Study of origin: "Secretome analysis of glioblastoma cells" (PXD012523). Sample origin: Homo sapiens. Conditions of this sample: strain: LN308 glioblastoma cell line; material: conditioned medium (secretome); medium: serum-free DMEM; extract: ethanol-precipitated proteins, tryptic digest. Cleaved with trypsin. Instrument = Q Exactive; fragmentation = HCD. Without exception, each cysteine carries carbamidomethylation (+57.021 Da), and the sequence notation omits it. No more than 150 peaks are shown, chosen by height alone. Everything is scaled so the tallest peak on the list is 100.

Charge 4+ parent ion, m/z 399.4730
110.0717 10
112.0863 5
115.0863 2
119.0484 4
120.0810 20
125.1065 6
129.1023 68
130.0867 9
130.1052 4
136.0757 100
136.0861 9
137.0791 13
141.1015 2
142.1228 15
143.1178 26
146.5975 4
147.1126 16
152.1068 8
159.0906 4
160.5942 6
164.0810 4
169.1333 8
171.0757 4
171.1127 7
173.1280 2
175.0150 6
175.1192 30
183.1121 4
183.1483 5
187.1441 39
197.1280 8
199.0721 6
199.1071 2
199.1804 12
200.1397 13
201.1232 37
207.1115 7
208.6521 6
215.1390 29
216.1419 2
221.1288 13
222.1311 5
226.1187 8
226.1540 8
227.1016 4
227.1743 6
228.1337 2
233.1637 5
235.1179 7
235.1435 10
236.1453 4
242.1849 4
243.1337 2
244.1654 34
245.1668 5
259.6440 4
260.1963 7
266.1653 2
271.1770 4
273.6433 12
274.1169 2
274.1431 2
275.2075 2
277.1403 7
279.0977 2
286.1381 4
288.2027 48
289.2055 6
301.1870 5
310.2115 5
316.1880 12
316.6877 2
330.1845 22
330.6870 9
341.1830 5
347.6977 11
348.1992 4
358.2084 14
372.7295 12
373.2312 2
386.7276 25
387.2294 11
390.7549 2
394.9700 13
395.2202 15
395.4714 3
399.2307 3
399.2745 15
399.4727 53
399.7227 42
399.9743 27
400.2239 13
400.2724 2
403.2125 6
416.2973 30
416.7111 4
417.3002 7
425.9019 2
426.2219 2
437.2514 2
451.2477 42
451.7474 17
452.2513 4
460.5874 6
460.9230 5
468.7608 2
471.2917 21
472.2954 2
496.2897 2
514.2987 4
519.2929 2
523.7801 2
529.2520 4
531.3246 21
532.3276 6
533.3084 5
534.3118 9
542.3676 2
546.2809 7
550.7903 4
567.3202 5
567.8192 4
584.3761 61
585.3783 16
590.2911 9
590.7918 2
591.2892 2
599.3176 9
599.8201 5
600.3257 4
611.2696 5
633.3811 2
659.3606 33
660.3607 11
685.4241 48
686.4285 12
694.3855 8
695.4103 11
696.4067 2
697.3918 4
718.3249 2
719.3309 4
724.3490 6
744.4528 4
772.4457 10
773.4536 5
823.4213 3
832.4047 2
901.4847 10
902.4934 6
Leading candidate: [+26.0157]-HRPELIEYDKLR
Probability: 55%
Observed mass: 1593.863 Da
Annotated peaks:
mz,ion
175.12,y1
288.20,y2
416.30,y3
208.65,y3^2
531.32,y4
266.17,y4^2
694.39,y5
347.70,y5^2
823.42,y6
468.76,y7^2
425.90,y10^3
164.08,b1
160.59,b2^2
546.28,b4
273.64,b4^2
659.36,b5
330.18,b5^2
772.45,b6
386.73,b6^2
901.48,b7
451.25,b7^2
590.29,b9^2
271.18,y2-17
200.14,y3-17^2
514.30,y4-17
403.21,y6-18^2
529.25,b4-17
523.78,b8-18^2
136.09,a1
744.45,a6
394.97,parent-18^4
395.22,parent-17^4
399.47,parent^4
199.11,int(PE-28)
199.18,int(LI-28)
215.14,int(EL-28)
227.10,int(PE)
227.17,int(LI)
242.18,int(KL)
243.13,int(EL)
279.10,int(YD)
496.29,int(RPEL)
110.07,imm. H
112.09,imm. R-17
136.08,imm. Y
137.08,imm. Y+i
216.14,int(EL-28)+i
274.14,b4^2+i
289.21,y2+i
330.69,b5^2+i
348.20,y5^2+i
387.23,b6^2+i
395.47,parent-17^4+i
399.72,parent^4+i
399.97,parent^4+2i
400.22,parent^4+3i
417.30,y3+i
451.75,b7^2+i
452.25,b7^2+2i
532.33,y4+i
590.79,b9^2+i
591.29,b9^2+2i
660.36,b5+i
773.45,b6+i
902.49,b7+i